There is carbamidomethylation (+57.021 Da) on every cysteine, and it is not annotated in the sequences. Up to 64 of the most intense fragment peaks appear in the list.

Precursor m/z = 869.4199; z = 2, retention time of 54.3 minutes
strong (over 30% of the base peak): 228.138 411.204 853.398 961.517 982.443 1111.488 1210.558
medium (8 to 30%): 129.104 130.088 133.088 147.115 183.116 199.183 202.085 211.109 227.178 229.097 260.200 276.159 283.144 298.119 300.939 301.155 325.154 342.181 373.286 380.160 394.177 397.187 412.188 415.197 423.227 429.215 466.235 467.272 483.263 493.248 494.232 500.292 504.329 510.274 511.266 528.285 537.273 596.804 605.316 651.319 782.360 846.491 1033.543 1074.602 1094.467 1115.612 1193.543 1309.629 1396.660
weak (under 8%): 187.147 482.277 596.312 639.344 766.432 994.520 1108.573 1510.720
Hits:
  LNNSVVEEAMNNFEK | 0.99
Mods: none
Monoisotopic mass: 1736.8039 Da
Precursor error: +12.2 ppm
Intensity explained: 63%
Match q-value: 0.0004
Species: Carnobacterium divergens
Observed mass: 1736.825 Da
Peaks accounted for: 1210.56 is y10+ | 228.14 is b2+ | 1111.49 is y9+ | 853.40 is y7+ | 411.20 is b4-H2O+ | 982.44 is y8+ | 147.12 is y1+ | 429.22 is b4+ | 782.36 is y6+ | 651.32 is y5+ | 510.27 is b5-H2O+ | 1309.63 is y11+ | 342.18 is b3+ | 229.10 is int NN | 301.16 is int NSV | 537.27 is y4+ | 1396.66 is y12+ | 129.10 is y1-H2O+ | 528.29 is b5+ | 412.19 is b4-NH3+ | 283.14 is int NSV-H2O | 500.29 is a5+ | 423.23 is y3+ | 130.09 is y1-NH3+ | 202.09 is int NS | 211.11 is b2-NH3+ | 325.15 is b3-NH3+ | 276.16 is y2+ | 1094.47 is y9-NH3+ | 415.20 is int NNSV

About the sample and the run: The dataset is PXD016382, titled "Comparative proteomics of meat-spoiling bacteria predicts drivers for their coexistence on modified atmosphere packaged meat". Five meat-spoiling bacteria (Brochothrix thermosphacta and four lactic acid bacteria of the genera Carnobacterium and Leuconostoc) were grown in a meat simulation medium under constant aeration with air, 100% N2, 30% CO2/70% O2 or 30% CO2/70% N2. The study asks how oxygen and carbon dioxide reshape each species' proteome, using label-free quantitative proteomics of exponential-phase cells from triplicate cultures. Sample conditions: material: bacterial cells; medium: meat simulation medium; time: exponential growth phase. Proteolysis: trypsin. Instrument used: Q Exactive HF-X. Fragmentation used: HCD.